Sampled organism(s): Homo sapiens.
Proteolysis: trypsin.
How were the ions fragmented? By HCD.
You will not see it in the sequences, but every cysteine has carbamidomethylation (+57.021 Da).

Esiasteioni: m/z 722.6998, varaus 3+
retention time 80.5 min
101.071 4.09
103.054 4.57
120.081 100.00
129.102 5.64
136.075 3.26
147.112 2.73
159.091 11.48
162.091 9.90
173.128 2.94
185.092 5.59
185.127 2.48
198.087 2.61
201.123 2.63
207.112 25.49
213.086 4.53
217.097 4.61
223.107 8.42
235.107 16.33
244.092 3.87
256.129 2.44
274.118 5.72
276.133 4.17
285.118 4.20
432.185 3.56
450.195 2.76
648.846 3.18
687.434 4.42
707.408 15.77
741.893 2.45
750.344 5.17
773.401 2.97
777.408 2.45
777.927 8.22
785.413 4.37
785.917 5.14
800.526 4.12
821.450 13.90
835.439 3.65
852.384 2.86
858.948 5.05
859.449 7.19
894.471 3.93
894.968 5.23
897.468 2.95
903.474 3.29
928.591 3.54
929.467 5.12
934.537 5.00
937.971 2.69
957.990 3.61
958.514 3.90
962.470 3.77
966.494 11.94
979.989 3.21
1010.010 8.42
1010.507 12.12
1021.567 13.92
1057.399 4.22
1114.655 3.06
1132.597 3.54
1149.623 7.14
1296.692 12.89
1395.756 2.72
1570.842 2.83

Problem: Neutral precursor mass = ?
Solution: 2165.078 Da, i.e. (m/z − 1.00728) × 3.

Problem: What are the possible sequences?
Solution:
1. FSGSAFSSVFQSINPSTFKK	99%

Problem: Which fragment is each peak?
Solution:
- 101.07: immonium Q
- 120.08: immonium F
- 129.10: y1-H2O
- 147.11: y1
- 173.13: internal SI-CO
- 185.09: internal PS
- 201.12: internal SI
- 207.11: a2
- 217.10: b2-H2O
- 235.11: b2
- 274.12: b3-H2O
- 276.13: internal FQ
- 432.19: b5-H2O
- 450.20: b5
- 648.85: y11 2+
- 707.41: y6
- 741.89: y13 2+
- 785.41: y14 2+
- 785.92: y14 2+ iso1
- 821.45: y7
- 852.38: b9-H2O
- 858.95: y15 2+
- 859.45: y15 2+ iso1
- 894.47: y16 2+
- 894.97: y16 2+ iso1
- 929.47: y17-NH3 2+
- 934.54: y8
- 937.97: y17 2+
- 957.99: y18-NH3 2+
- 966.49: y18 2+
- 1010.01: y19 2+
- 1010.51: y19 2+ iso1
- 1021.57: y9
- 1132.60: y10-NH3
- 1149.62: y10
- 1296.69: y11
- 1395.76: y12